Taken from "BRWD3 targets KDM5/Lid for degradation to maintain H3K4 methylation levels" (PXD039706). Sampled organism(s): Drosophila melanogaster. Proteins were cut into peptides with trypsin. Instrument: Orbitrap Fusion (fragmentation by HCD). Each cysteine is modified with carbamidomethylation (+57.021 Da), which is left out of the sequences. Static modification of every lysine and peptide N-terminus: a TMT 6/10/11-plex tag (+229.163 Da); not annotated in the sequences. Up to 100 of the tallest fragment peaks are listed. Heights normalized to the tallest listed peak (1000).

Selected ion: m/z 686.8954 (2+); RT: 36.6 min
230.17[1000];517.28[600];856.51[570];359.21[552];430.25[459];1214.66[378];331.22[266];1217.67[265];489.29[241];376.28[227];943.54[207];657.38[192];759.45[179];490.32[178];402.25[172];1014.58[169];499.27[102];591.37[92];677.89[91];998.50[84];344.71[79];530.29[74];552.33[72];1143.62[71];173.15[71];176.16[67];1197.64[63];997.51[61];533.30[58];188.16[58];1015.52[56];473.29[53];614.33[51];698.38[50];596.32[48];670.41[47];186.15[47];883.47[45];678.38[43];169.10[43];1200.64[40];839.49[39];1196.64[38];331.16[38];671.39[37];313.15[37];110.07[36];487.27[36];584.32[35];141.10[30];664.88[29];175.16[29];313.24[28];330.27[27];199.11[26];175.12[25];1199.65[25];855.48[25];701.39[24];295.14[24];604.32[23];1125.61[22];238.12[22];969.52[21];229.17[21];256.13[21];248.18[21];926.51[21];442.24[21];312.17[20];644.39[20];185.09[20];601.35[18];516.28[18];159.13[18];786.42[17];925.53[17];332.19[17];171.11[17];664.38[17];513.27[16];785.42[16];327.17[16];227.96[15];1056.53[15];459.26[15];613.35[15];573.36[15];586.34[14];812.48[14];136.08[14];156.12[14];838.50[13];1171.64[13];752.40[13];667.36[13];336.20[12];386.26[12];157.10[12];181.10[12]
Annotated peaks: 141.10 is int PA-CO; 157.10 is int SP-CO; 169.10 is int PA; 171.11 is int PT-CO; 181.10 is int PT-H2O; 185.09 is int SP; 199.11 is int PT; 230.17 is cleaved tag; 238.12 is int ASP-H2O; 256.13 is int ASP; 295.14 is int PTN-H2O; 313.15 is int PTN; 327.17 is int ASPA; 331.22 is a1; 336.20 is y4-NH3++; 344.71 is y4++; 359.21 is b1; 376.28 is y1; 402.25 is a2; 430.25 is b2; 473.29 is y2-NH3; 489.29 is a3; 490.32 is y2; 499.27 is b3-H2O; 517.28 is b3; 573.36 is y3-H2O; 586.34 is a4; 591.37 is y3; 596.32 is b4-H2O; 614.33 is b4; 667.36 is b5-H2O; 670.41 is y4-H2O; 671.39 is y4-NH3; 677.89 is precursor-H2O++; 678.38 is precursor-NH3++; 759.45 is y5; 838.50 is y6-H2O; 839.49 is y6-NH3; 855.48 is a7; 856.51 is y6; 883.47 is b7; 925.53 is y7-H2O; 926.51 is y7-NH3; 943.54 is y7; 969.52 is a8; 997.51 is b8; 1014.58 is y8
Match: EASPAPTNK 0.99
Modified residues: only the fixed ones
Protein match: Short stop, isoform H (shot, A1Z9J3)
Species: Drosophila melanogaster
Measured neutral mass: 1371.776 Da